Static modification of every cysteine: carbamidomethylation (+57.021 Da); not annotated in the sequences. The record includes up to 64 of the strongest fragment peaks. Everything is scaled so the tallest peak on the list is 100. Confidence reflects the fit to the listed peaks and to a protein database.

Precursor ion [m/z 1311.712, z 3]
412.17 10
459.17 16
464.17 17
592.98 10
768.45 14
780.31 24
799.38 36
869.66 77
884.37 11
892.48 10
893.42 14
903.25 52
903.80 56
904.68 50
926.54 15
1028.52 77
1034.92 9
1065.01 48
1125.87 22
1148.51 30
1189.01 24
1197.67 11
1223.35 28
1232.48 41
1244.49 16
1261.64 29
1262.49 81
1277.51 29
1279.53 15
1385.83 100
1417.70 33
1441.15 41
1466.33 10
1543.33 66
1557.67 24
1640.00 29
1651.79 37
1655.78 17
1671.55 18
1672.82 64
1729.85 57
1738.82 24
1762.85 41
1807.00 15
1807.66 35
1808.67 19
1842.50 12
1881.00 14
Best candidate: QVYLNVGNFLLGVAALGLDAVPIEGFDAAILDAEFGLK
Confidence: very likely
PTMs: none; Elemental formula: C184H286N42O53; Calculated monoisotopic mass: 3932.0975 Da; Cleavages seen: 11 of 37; Measured neutral mass: 3932.114 Da
Peaks accounted for: 464.17 is y4 | 892.48 is y8 | 1262.49 is y12 | 1223.35 is y24^2 | 1148.51 is b10 | 1261.64 is b11 | 1417.70 is b13 | 780.31 is b15^2 | 1672.82 is b16 | 1729.85 is b17 | 1065.01 is b21^2 | 1762.85 is y35-18^2 | 1655.78 is b16-17 | 1244.49 is b11-17 or y12-18

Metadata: Source organism: Escherichia coli. The sample: material: cells. Digestion of the proteins employed trypsin. Acquired on LTQ Orbitrap Elite. Fragment tolerance: 0.5 m/z.